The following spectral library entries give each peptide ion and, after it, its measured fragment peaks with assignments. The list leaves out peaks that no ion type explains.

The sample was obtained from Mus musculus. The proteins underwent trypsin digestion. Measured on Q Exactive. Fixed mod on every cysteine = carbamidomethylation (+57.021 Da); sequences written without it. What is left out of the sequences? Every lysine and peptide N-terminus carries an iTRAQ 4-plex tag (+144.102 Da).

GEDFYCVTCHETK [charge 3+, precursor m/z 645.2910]
#1 [110.071]=42 (H immonium)
#2 [120.081]=11 (F immonium)
#3 [133.043]=39 (C(cam) immonium)
#4 [136.076]=48 (Y immonium)
#5 [145.108]=21 (tag ion)
#6 [174.135]=4 (a1)
#7 [202.130]=6 (b1)
#8 [249.098]=4 (internal HE-18)
#9 [267.108]=9 (internal HE)
#10 [291.215]=54 (y1)
#11 [298.097]=10 (internal CH)
#12 [303.178]=6 (a2)
#13 [329.685]=19 (y4^2)
#14 [331.173]=12 (b2)
#15 [374.252]=5 (y2-18)
#16 [392.262]=72 (y2)
#17 [409.701]=6 (y5^2)
#18 [427.140]=6 (internal CHE)
#19 [446.200]=100 (b3)
#20 [503.295]=27 (y3-18)
#21 [521.305]=40 (y3)
#22 [528.187]=7 (internal TCHE)
#23 [565.274]=14 (a4)
#24 [593.269]=92 (b4)
#25 [658.365]=29 (y4)
#26 [728.338]=23 (a5)
#27 [756.332]=49 (b5)
#28 [818.395]=16 (y5)
#29 [888.369]=13 (a6)
#30 [916.363]=24 (b6)
#31 [919.443]=19 (y6)
#32 [1015.438]=6 (b7)
#33 [1018.512]=6 (y7)
#34 [1098.471]=6 (b8-18)
Certainty: high, 99%

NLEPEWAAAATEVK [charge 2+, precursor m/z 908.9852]
#1 [145.109]=55 (tag ion)
#2 [159.092]=21 (W immonium)
#3 [199.107]=11 (internal EP-28)
#4 [214.118]=6 (internal AAA)
#5 [227.102]=34 (internal EP)
#6 [231.157]=17 (a1)
#7 [244.129]=6 (internal AAT)
#8 [259.152]=94 (b1)
#9 [291.214]=100 (y1)
#10 [344.242]=26 (a2)
#11 [372.236]=52 (b2)
#12 [390.283]=76 (y2)
#13 [413.181]=26 (internal PEW)
#14 [473.284]=28 (a3)
#15 [484.220]=21 (internal PEWA)
#16 [501.279]=92 (b3)
#17 [501.316]=8 (y3-18)
#18 [519.325]=19 (y3)
#19 [555.256]=16 (internal PEWAA)
#20 [620.374]=38 (y4)
#21 [626.291]=16 (internal PEWAAA)
#22 [691.411]=25 (y5)
#23 [727.379]=16 (b5)
#24 [762.448]=21 (y6)
#25 [833.486]=19 (y7)
#26 [904.521]=22 (y8)
#27 [913.453]=7 (b6)
#28 [984.493]=7 (b7)
#29 [1090.602]=10 (y9)
#30 [1316.698]=15 (y11)
Certainty: high, 99%

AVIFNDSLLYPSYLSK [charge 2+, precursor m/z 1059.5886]
#1 [120.081]=9 (F immonium)
#2 [136.076]=13 (Y immonium)
#3 [145.108]=14 (tag ion)
#4 [167.081]=5 (internal PS-18)
#5 [185.092]=7 (internal PS)
#6 [188.151]=14 (a1)
#7 [201.123]=5 (internal SL)
#8 [216.146]=53 (b1)
#9 [230.077]=3 (internal ND)
#10 [287.220]=21 (a2)
#11 [291.215]=35 (y1)
#12 [299.098]=5 (internal NDS-18)
#13 [314.209]=3 (internal SLL)
#14 [315.214]=100 (b2)
#15 [317.108]=3 (internal NDS)
#16 [330.145]=10 (internal YPS-18)
#17 [348.155]=16 (internal YPS)
#18 [360.236]=6 (y2-18)
#19 [377.144]=5 (internal FND)
#20 [378.247]=55 (y2)
#21 [400.304]=20 (a3)
#22 [428.299]=67 (b3)
#23 [430.193]=3 (internal NDSL)
#24 [461.239]=5 (internal LYPS)
#25 [491.331]=26 (y3)
#26 [547.373]=5 (a4)
#27 [575.369]=14 (b4)
#28 [654.394]=15 (y4)
#29 [689.410]=8 (b5)
#30 [741.426]=9 (y5)
#31 [804.436]=21 (b6)
#32 [820.473]=6 (y6-18)
#33 [838.479]=79 (y6)
#34 [863.474]=3 (a7)
#35 [873.461]=12 (b7-18)
#36 [891.470]=18 (b7)
#37 [983.534]=3 (y7-18)
#38 [986.547]=8 (b8-18)
#39 [1001.543]=20 (y7)
#40 [1004.551]=6 (b8)
#41 [1114.625]=3 (y8)
#42 [1117.641]=3 (b9)
Certainty: high, 99%

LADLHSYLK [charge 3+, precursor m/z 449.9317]
#1 [110.071]=43 (H immonium)
#2 [136.076]=24 (Y immonium)
#3 [145.108]=20 (tag ion)
#4 [223.156]=2 (internal LH-28)
#5 [225.098]=2 (internal HS)
#6 [230.198]=4 (a1)
#7 [251.150]=5 (internal LH)
#8 [258.193]=9 (b1)
#9 [291.215]=100 (y1)
#10 [300.156]=2 (internal ADL)
#11 [329.231]=2 (b2)
#12 [347.704]=4 (b5^2)
#13 [382.215]=3 (b6-18^2)
#14 [387.225]=4 (y5-18^2)
#15 [396.232]=3 (y5^2)
#16 [404.299]=16 (y2)
#17 [444.258]=40 (b3)
#18 [529.347]=3 (a4)
#19 [557.342]=12 (b4)
#20 [567.363]=8 (y3)
#21 [654.395]=14 (y4)
Certainty: high, 99%

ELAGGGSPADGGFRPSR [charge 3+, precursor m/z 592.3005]
#1 [145.109]=51 (tag ion)
#2 [175.119]=23 (y1)
#3 [242.150]=8 (internal LAG)
#4 [246.157]=19 (a1)
#5 [274.152]=31 (b1)
#6 [284.123]=9 (internal PAD)
#7 [359.204]=21 (y3)
#8 [387.234]=17 (b2)
#9 [388.711]=100 (y7^2)
#10 [458.274]=13 (b3)
#11 [521.757]=8 (y10-17^2)
#12 [530.269]=16 (y10^2)
#13 [629.337]=25 (b6)
#14 [659.318]=30 (y14^2)
#15 [688.375]=9 (a7)
#16 [694.837]=37 (y15^2)
#17 [698.360]=8 (b7-18)
#18 [716.373]=15 (b7)
#19 [751.379]=22 (y16^2)
#20 [759.389]=17 (y7-17)
#21 [776.417]=17 (y7)
#22 [874.415]=12 (y8-17)
#23 [945.452]=11 (y9-17)
#24 [1042.507]=15 (y10-17)
Certainty: high, 99%

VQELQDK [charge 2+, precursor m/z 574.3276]
#1 [145.108]=51 (tag ion)
#2 [216.182]=11 (a1)
#3 [244.177]=13 (b1)
#4 [291.215]=100 (y1)
#5 [372.237]=12 (b2)
#6 [388.233]=6 (y2-18)
#7 [406.241]=17 (y2)
#8 [473.284]=7 (a3)
#9 [501.278]=24 (b3)
#10 [516.291]=5 (y3-18)
#11 [517.274]=13 (y3-17)
#12 [534.301]=11 (y3)
#13 [565.816]=7 (precursor-17^2)
#14 [614.364]=11 (b4)
#15 [647.386]=18 (y4)
#16 [758.414]=6 (y5-18)
#17 [776.429]=17 (y5)
#18 [857.451]=8 (b6)
#19 [886.477]=7 (y6-18)
#20 [887.467]=29 (y6-17)
#21 [904.486]=15 (y6)
Certainty: fairly high, 90%